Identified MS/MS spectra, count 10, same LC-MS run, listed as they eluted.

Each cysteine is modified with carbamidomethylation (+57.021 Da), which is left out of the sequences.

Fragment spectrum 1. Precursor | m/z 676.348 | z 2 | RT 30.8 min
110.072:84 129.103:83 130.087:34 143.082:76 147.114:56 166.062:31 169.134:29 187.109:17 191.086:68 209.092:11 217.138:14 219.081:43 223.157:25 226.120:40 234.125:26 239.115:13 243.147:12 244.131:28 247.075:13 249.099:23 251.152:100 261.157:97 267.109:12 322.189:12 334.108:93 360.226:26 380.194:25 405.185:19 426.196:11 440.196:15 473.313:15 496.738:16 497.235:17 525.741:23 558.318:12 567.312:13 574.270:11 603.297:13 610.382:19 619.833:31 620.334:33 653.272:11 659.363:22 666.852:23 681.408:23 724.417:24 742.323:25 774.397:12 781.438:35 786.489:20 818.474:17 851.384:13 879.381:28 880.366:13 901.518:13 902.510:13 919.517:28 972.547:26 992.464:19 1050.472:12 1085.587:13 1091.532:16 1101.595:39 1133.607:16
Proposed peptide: SMDVTHAHLVNK - 0.99
Explained peaks: 147.114 -> y(1); 261.157 -> y(2); 360.226 -> y(3); 473.313 -> y(4); 681.408 -> y(6); 818.474 -> y(7); 919.517 -> y(8); 1133.607 -> y(10); 567.312 -> y(10)++; 219.081 -> b(2); 334.108 -> b(3); 742.323 -> b(7); 879.381 -> b(8); 440.196 -> b(8)++; 992.464 -> b(9); 496.738 -> b(9)++; 1091.532 -> b(10); 603.297 -> b(11)++; 129.103 -> y(1)-H2O; 130.087 -> y(1)-NH3; 243.147 -> y(2)-H2O; 244.131 -> y(2)-NH3; 653.272 -> b(6)-H2O; 191.086 -> a(2); 851.384 -> a(8); 223.157 -> HL-CO internal; 239.115 -> TH internal; 247.075 -> MD internal; 251.152 -> HL internal; 322.189 -> AHL internal; 110.072 -> Imm-H; 497.235 -> b(9)++ isotope

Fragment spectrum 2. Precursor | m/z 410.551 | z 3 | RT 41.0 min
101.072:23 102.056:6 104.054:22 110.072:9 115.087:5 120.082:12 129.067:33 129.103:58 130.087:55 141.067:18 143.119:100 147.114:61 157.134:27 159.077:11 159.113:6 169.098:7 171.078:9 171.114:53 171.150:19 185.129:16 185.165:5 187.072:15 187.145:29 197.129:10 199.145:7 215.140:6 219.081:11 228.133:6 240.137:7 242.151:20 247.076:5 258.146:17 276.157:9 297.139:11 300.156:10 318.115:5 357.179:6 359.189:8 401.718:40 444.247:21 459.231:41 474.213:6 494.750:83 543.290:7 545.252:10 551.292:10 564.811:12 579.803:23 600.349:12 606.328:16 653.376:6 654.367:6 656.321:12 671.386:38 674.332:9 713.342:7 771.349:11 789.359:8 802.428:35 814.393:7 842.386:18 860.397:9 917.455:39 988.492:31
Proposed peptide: AGLADMARPAEK - 0.99
Explained peaks: 147.114 -> y(1); 276.157 -> y(2); 444.247 -> y(4); 600.349 -> y(5); 671.386 -> y(6); 802.428 -> y(7); 401.718 -> y(7)++; 917.455 -> y(8); 459.231 -> y(8)++; 988.492 -> y(9); 494.750 -> y(9)++; 551.292 -> y(10)++; 579.803 -> y(11)++; 129.067 -> b(2); 242.151 -> b(3); 129.103 -> y(1)-H2O; 130.087 -> y(1)-NH3; 258.146 -> y(2)-H2O; 653.376 -> y(6)-H2O; 101.072 -> a(2); 143.119 -> GL-CO internal; 157.134 -> LA-CO internal; 159.077 -> AD-CO internal; 169.098 -> PA internal; 171.114 -> GL internal; 185.129 -> LA internal; 187.072 -> AD internal; 219.081 -> DM-CO internal; 247.076 -> DM internal; 300.156 -> LAD internal; 318.115 -> ADM internal; 357.179 -> GLAD internal; 359.189 -> MAR internal; 474.213 -> DMAR internal; 102.056 -> Imm-E; 104.054 -> Imm-M

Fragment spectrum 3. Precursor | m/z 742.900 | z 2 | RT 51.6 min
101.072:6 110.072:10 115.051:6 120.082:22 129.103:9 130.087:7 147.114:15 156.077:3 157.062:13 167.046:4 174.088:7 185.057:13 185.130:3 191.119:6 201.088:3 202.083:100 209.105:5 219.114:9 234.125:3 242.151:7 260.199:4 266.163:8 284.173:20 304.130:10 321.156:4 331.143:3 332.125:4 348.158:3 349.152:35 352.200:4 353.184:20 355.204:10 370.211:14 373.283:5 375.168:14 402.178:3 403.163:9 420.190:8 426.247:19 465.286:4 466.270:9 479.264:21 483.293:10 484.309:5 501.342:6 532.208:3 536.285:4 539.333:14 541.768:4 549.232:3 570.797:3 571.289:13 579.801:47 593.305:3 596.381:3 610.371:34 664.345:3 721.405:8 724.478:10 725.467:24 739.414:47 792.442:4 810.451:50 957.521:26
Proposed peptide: (ac)-RKSNFAEALAAHK - 0.90
Explained peaks: 147.114 -> y(1); 284.173 -> y(2); 426.247 -> y(4); 539.333 -> y(5); 610.371 -> y(6); 739.414 -> y(7); 370.211 -> y(7)++; 810.451 -> y(8); 957.521 -> y(9); 479.264 -> y(9)++; 536.285 -> y(10)++; 579.801 -> y(11)++; 129.103 -> y(1)-H2O; 130.087 -> y(1)-NH3; 266.163 -> y(2)-H2O; 721.405 -> y(7)-H2O; 792.442 -> y(8)-H2O; 570.797 -> y(11)-H2O++; 571.289 -> y(11)-NH3++; 174.088 -> SN-CO internal; 185.130 -> AL internal; 191.119 -> FA-CO internal; 201.088 -> AE internal; 202.083 -> SN internal; 209.105 -> AH internal; 219.114 -> FA internal; 331.143 -> SNF-H2O internal; 348.158 -> FAE internal; 349.152 -> SNF internal; 420.190 -> SNFA internal; 110.072 -> Imm-H; 120.082 -> Imm-F

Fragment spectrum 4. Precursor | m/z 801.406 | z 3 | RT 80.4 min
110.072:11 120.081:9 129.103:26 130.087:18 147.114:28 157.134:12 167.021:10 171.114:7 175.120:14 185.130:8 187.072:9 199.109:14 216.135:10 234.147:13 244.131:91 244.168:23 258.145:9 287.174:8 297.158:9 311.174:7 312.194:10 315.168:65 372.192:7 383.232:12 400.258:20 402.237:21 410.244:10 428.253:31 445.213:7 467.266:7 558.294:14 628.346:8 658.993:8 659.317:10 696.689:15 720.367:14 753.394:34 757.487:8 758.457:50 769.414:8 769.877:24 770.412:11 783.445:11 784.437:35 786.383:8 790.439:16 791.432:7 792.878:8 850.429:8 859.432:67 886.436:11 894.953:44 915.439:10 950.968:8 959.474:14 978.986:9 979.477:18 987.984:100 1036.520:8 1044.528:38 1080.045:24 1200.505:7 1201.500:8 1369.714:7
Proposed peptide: SGVALGEAPDHSYESLRVTSAQK - 0.90
Explained peaks: 147.114 -> y(1); 753.394 -> y(13)++; 859.432 -> y(15)++; 894.953 -> y(16)++; 959.474 -> y(17)++; 987.984 -> y(18)++; 1044.528 -> y(19)++; 1080.045 -> y(20)++; 720.367 -> y(20)+++; 244.131 -> b(3); 315.168 -> b(4); 428.253 -> b(5); 129.103 -> y(1)-H2O; 130.087 -> y(1)-NH3; 258.145 -> y(2)-NH3; 850.429 -> y(15)-H2O++; 886.436 -> y(16)-NH3++; 950.968 -> y(17)-NH3++; 978.986 -> y(18)-H2O++; 979.477 -> y(18)-NH3++; 297.158 -> b(4)-H2O; 410.244 -> b(5)-H2O; 467.266 -> b(6)-H2O; 216.135 -> a(3); 287.174 -> a(4); 400.258 -> a(5); 157.134 -> AL-CO internal; 171.114 -> VA internal; 185.130 -> AL internal; 187.072 -> GE internal; 110.072 -> Imm-H

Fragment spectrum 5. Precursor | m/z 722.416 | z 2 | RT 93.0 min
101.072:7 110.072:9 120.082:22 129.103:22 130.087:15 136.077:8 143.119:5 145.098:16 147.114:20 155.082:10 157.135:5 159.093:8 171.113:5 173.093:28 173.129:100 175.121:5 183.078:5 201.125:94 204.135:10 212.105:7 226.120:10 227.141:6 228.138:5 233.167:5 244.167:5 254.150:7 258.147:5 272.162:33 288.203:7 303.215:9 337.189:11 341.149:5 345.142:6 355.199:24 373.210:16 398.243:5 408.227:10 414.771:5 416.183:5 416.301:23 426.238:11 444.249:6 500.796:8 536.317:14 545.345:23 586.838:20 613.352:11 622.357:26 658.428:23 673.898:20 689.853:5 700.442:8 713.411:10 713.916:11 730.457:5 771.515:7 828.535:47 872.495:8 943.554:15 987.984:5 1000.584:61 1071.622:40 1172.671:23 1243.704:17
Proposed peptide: SLATAGDGLIELRK - 0.99
Explained peaks: 147.114 -> y(1); 303.215 -> y(2); 416.301 -> y(3); 545.345 -> y(4); 658.428 -> y(5); 771.515 -> y(6); 828.535 -> y(7); 414.771 -> y(7)++; 943.554 -> y(8); 1000.584 -> y(9); 500.796 -> y(9)++; 1071.622 -> y(10); 536.317 -> y(10)++; 1172.671 -> y(11); 586.838 -> y(11)++; 1243.704 -> y(12); 622.357 -> y(12)++; 201.125 -> b(2); 272.162 -> b(3); 373.210 -> b(4); 444.249 -> b(5); 129.103 -> y(1)-H2O; 130.087 -> y(1)-NH3; 613.352 -> y(12)-H2O++; 254.150 -> b(3)-H2O; 355.199 -> b(4)-H2O; 426.238 -> b(5)-H2O; 173.129 -> a(2); 244.167 -> a(3); 713.411 -> parent-H2O++; 143.119 -> GL-CO internal; 145.098 -> AT-CO internal; 155.082 -> AT-H2O internal; 171.113 -> GL internal; 173.093 -> AT internal; 345.142 -> TAGD internal; 713.916 -> parent-H2O++ isotope

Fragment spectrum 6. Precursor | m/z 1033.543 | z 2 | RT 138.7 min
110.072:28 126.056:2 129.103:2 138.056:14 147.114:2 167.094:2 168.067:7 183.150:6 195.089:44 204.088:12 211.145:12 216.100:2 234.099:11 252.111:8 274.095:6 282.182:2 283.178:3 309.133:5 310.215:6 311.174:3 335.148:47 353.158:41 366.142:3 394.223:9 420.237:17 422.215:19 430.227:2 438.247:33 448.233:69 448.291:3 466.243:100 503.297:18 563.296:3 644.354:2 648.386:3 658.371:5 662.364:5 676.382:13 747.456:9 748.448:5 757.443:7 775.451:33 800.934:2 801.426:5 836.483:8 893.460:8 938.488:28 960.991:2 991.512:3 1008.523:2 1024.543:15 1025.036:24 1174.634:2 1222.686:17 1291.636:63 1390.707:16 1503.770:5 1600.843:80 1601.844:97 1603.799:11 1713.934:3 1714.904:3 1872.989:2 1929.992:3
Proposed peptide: HGGTIPIVPTAEFQDRISGA - 0.90
Explained peaks: 503.297 -> y(5); 893.460 -> y(8); 1291.636 -> y(12); 1390.707 -> y(13); 1600.843 -> y(15); 800.934 -> y(15)++; 1713.934 -> y(16); 195.089 -> b(2); 252.111 -> b(3); 353.158 -> b(4); 466.243 -> b(5); 563.296 -> b(6); 676.382 -> b(7); 775.451 -> b(8); 216.100 -> y(3)-H2O; 234.099 -> b(3)-H2O; 335.148 -> b(4)-H2O; 448.233 -> b(5)-H2O; 658.371 -> b(7)-H2O; 757.443 -> b(8)-H2O; 167.094 -> a(2); 438.247 -> a(5); 648.386 -> a(7); 747.456 -> a(8); 1024.543 -> parent-H2O++; 1025.036 -> parent-NH3++; 183.150 -> IP-CO internal; 211.145 -> IP internal; 310.215 -> PIV internal; 110.072 -> Imm-H; 1601.844 -> y(15) isotope

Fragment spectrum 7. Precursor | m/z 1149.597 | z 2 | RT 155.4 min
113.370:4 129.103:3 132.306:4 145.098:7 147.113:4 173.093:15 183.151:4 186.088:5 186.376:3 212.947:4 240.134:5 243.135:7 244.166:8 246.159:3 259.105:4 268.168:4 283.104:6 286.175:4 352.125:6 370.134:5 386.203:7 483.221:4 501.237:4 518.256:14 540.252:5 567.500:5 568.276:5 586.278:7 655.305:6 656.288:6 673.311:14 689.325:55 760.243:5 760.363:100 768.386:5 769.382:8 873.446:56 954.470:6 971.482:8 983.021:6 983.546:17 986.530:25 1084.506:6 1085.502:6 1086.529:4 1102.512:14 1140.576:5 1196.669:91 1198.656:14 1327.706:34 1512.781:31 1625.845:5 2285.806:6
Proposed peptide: TAIEGNSLGQMPIIIAGNDQQK - 0.99
Explained peaks: 147.113 -> y(1); 518.256 -> y(4); 689.325 -> y(6); 760.363 -> y(7); 873.446 -> y(8); 986.530 -> y(9); 1196.669 -> y(11); 1327.706 -> y(12); 1512.781 -> y(14); 1625.845 -> y(15); 173.093 -> b(2); 286.175 -> b(3); 586.278 -> b(6); 673.311 -> b(7); 971.482 -> b(10); 1102.512 -> b(11); 129.103 -> y(1)-H2O; 386.203 -> y(3)-NH3; 501.237 -> y(4)-NH3; 268.168 -> b(3)-H2O; 568.276 -> b(6)-H2O; 655.305 -> b(7)-H2O; 656.288 -> b(7)-NH3; 768.386 -> b(8)-H2O; 769.382 -> b(8)-NH3; 954.470 -> b(10)-NH3; 1084.506 -> b(11)-H2O; 1085.502 -> b(11)-NH3; 145.098 -> a(2); 1140.576 -> parent-H2O++; 186.088 -> GQ internal; 243.135 -> IE internal; 259.105 -> GNS internal

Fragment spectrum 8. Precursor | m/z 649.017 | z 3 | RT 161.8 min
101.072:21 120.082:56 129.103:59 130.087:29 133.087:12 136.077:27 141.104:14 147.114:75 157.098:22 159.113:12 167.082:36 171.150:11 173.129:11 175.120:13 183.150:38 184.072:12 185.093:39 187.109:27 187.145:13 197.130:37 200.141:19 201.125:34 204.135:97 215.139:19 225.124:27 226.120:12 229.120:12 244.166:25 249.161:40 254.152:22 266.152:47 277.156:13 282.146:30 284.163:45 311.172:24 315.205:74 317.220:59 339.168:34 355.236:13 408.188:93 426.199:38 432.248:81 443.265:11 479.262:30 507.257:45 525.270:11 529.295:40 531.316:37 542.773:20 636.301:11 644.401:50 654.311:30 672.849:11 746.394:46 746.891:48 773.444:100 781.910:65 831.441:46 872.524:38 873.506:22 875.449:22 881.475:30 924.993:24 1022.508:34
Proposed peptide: PSVVAFTADGERLVGMPAK - 0.90
Explained peaks: 147.114 -> y(1); 315.205 -> y(3); 529.295 -> y(10)++; 672.849 -> y(13)++; 746.394 -> y(14)++; 781.910 -> y(15)++; 831.441 -> y(16)++; 185.093 -> b(2); 284.163 -> b(3); 129.103 -> y(1)-H2O; 130.087 -> y(1)-NH3; 200.141 -> y(2)-H2O; 201.125 -> y(2)-NH3; 167.082 -> b(2)-H2O; 266.152 -> b(3)-H2O; 157.098 -> a(2); 120.082 -> Imm-F; 746.891 -> y(14)++ isotope

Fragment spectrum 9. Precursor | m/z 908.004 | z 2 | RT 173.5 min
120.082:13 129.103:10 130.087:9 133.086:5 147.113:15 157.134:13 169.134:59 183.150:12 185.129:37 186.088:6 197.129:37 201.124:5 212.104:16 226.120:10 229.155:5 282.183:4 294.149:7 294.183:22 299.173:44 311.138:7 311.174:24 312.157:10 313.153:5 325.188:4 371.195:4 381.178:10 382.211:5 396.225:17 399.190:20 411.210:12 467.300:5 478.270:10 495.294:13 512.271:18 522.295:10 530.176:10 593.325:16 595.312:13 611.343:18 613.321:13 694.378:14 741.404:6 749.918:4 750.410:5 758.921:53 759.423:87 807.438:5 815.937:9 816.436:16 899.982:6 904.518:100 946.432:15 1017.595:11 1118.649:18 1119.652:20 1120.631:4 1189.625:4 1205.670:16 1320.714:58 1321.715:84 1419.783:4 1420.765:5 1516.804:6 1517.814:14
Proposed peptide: IANPVN(deam)STIPITAEVFK - 0.99
Explained peaks: 147.113 -> y(1); 294.183 -> y(2); 522.295 -> y(4); 593.325 -> y(5); 694.378 -> y(6); 904.518 -> y(8); 1017.595 -> y(9); 1118.649 -> y(10); 1205.670 -> y(11); 1320.714 -> y(12); 1419.783 -> y(13); 758.921 -> y(14)++; 815.937 -> y(15)++; 185.129 -> b(2); 299.173 -> b(3); 396.225 -> b(4); 495.294 -> b(5); 129.103 -> y(1)-H2O; 130.087 -> y(1)-NH3; 749.918 -> y(14)-H2O++; 750.410 -> y(14)-NH3++; 807.438 -> y(15)-NH3++; 478.270 -> b(5)-NH3; 157.134 -> a(2); 467.300 -> a(5); 169.134 -> PV-CO internal; 186.088 -> AN internal; 197.129 -> PV internal; 212.104 -> NP internal; 311.174 -> NPV internal; 312.157 -> PVN(deam) internal; 382.211 -> ANPV internal; 399.190 -> PVN(deam)S internal; 512.271 -> PITAE internal; 611.343 -> PITAEV internal; 613.321 -> PVN(deam)STI internal; 120.082 -> Imm-F; 759.423 -> y(14)++ isotope; 816.436 -> y(15)++ isotope; 1119.652 -> y(10) isotope; 1321.715 -> y(12) isotope

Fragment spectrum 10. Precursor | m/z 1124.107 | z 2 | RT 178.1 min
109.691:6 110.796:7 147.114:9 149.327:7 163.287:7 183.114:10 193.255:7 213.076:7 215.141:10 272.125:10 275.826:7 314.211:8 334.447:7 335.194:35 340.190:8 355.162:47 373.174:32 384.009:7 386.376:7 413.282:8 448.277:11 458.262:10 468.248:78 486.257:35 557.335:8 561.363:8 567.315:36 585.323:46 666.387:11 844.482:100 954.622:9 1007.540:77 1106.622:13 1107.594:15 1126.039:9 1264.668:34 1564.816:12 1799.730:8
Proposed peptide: GDVTIVVNNAGTVYPADLLSTK - 0.99
Explained peaks: 147.114 -> y(1); 335.194 -> y(3); 448.277 -> y(4); 561.363 -> y(5); 844.482 -> y(8); 1007.540 -> y(9); 1106.622 -> y(10); 1264.668 -> y(12); 272.125 -> b(3); 373.174 -> b(4); 486.257 -> b(5); 585.323 -> b(6); 355.162 -> b(4)-H2O; 468.248 -> b(5)-H2O; 567.315 -> b(6)-H2O; 666.387 -> b(7)-H2O; 458.262 -> a(5); 557.335 -> a(6); 215.141 -> TI internal; 314.211 -> VTI internal

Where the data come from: The material is from Homo sapiens. Experimental condition: method: Q Exactive, LC-MS/MS. MS2 fragmentation method: HCD.